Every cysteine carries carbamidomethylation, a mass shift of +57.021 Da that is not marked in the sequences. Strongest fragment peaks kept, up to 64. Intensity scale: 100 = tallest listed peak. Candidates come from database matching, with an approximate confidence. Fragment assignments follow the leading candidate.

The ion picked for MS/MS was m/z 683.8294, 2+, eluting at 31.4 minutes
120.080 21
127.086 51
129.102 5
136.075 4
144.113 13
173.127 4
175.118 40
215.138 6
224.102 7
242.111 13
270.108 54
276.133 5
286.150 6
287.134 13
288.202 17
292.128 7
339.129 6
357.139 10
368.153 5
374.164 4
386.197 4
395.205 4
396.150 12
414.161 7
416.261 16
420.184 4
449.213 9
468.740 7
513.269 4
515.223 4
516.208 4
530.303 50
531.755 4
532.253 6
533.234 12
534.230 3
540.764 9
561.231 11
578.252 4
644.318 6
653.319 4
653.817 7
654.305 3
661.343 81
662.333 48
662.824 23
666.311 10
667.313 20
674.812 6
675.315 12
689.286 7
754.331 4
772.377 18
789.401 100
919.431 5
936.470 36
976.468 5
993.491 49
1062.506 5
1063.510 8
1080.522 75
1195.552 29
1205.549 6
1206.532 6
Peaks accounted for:
120.080 Imm-F
144.113 a1
175.118 y1
270.108 b2-NH3
276.133 internal FQ
287.134 b2
288.202 y2
292.128 internal SGF
357.139 b3-NH3
374.164 b3
395.205 y6++
414.161 b4-NH3
416.261 y3
420.184 internal SGFQ
468.740 y7++
530.303 y4
531.755 y9-H2O++
532.253 y9-NH3++
540.764 y9++
561.231 b5-NH3
578.252 b5
644.318 y5-NH3
661.343 y5
675.315 prec-NH3++
689.286 b6-NH3
772.377 y6-NH3
789.401 y6
936.470 y7
976.468 y8-NH3
993.491 y8
1062.506 y9-H2O
1080.522 y9
1195.552 y10
Possible peptides:
1) K[Carbamyl]DSGFQMNQLR, 75%
2) [Carbamyl]-KDSGFQMNQLR, 15%
The fragments leave the site open.
Protein match: Serotransferrin (TF, P02787)
Position in protein: 122-132
Taxon: Homo sapiens
Neutral mass: 1365.644 Da

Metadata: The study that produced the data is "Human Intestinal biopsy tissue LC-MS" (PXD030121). The sample analysed here came from Homo sapiens. Recorded for this sample: material: colon biopsy tissue; clinical group: severe ulcerative colitis; treatment: none (no infliximab history). Proteins were proteolysed with trypsin. Instrument used: Orbitrap Exploris 480. Fragmentation used: HCD.